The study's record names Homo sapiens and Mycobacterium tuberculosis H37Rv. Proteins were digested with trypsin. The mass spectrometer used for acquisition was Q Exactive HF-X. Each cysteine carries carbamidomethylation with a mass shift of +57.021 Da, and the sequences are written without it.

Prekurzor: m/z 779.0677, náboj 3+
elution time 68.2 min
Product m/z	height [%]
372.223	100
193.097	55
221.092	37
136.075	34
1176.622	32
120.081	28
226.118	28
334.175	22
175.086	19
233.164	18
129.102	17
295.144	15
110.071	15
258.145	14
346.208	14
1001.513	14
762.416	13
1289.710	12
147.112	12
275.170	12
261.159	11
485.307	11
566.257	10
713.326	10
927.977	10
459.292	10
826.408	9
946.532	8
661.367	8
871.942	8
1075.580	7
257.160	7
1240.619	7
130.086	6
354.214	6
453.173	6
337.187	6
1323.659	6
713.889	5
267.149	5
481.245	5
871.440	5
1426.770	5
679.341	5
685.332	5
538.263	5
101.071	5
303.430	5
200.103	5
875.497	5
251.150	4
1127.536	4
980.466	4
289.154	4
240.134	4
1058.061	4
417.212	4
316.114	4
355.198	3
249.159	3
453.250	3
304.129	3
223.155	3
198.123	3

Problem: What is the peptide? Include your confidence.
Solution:
1. GYIFIDEAHITEALTW[Oxidation]LAQK [90%]

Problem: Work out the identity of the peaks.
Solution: 193.097 a2; 221.092 b2; 136.075 immonium Y; 1176.622 y10; 120.081 immonium F; 334.175 b3; 233.164 int. IF-28; 129.102 y1-18; 110.071 immonium H; 258.145 y2-17; 346.208 y3; 1001.513 y17^2+; 762.416 y6; 1289.710 y11; 147.112 y1; 275.170 y2; 261.159 int. IF; 927.977 y16^2+; 459.292 y4; 946.532 y8; 661.367 y5; 871.942 y15^2+ iso1; 1075.580 y9; 257.160 y2-18; 130.086 y1-17; 453.173 int. DEAH; 713.889 y12^2+; 481.245 b4; 871.440 y15^2+; 1426.770 y12; 101.071 immonium Q; 200.103 int. AQ; 875.497 y7; 251.150 int. HI; 1058.061 y18^2+; 417.212 int. LTW[Oxidation]; 316.114 int. DEA; 453.250 a4; 304.129 int. TW[Oxidation]; 223.155 int. HI-28

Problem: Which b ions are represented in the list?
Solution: b2, b3 and b4.